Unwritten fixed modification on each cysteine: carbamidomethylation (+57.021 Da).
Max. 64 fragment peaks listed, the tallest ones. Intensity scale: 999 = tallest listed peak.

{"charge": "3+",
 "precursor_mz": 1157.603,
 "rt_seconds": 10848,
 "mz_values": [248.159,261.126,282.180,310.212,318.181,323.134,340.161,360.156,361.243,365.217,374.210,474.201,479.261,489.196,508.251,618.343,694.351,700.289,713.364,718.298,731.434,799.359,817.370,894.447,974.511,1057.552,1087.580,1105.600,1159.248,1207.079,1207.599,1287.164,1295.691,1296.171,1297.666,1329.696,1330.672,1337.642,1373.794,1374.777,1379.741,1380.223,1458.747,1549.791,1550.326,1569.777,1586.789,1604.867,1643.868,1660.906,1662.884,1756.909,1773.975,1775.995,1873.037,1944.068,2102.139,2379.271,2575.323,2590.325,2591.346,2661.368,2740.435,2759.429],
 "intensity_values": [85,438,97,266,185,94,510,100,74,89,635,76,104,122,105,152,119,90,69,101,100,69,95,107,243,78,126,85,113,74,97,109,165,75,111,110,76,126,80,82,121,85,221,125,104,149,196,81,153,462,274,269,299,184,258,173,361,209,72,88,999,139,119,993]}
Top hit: M[Oxidation]LLPNQPAPDFEGTAVIGTELRPISLSQFQGK
ID confidence: highly likely
Mods: oxidation on M1
Formula: C155H248N40O48S
Calculated monoisotopic mass: 3469.7915 Da
Bonds covered: 13 of 31
Peak annotations:
ion	m/z
b26-H2O+	2759.429
b3+	374.210
internal-PNQ	340.161
y15+	1660.906
b2+	261.126
y20+	2102.139
y16+	1773.975
b3-CH4SO+	310.212
y17+	1873.037
y18+	1944.068
y24++	1295.691
y15-NH3+	1643.868
y25+	2661.368
y10-NH3+	1087.580
internal-PDFE	489.196
y26++	1379.741
y6+	694.351
y26-H2O+	2740.435
y24-NH3++	1287.164
internal-PNQPA	508.251
y4+	479.261
internal-PDF	360.156
y24+	2590.325
b26-H2O++	1380.223
y12+	1373.794
b6+	713.364

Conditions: The sample was taken from Schistosoma mansoni. Recorded for this sample: material: male posterior third (back end); time: adult, 45 days after mouse infection; sex: male. Enzyme used for proteolysis: trypsin.